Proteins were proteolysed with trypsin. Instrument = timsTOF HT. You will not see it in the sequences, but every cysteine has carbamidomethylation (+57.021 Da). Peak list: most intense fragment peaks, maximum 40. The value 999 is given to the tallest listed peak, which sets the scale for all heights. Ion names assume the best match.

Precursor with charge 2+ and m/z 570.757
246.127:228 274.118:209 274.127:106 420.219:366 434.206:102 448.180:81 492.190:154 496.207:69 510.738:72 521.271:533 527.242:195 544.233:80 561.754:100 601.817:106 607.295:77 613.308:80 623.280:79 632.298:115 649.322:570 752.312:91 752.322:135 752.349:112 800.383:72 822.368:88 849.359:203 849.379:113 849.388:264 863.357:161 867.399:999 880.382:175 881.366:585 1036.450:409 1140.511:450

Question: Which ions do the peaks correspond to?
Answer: 246.127 = a2, 274.118 = b2, 420.219 = y4, 434.206 = y7^2+, 492.190 = b3, 521.271 = y5, 527.242 = y8^2+, 561.754 = p-18^2+, 632.298 = y6-17, 649.322 = y6, 849.388 = y7-18, 867.399 = y7, 1036.450 = y8-17, 1140.511 = p

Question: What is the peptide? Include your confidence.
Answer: SWW[+31.9898]QTSTGR 0.90

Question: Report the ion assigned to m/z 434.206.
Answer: That's y7^2+ at m/z 434.206, in other words the last 7 residues (WQTSTGR), charge 2+.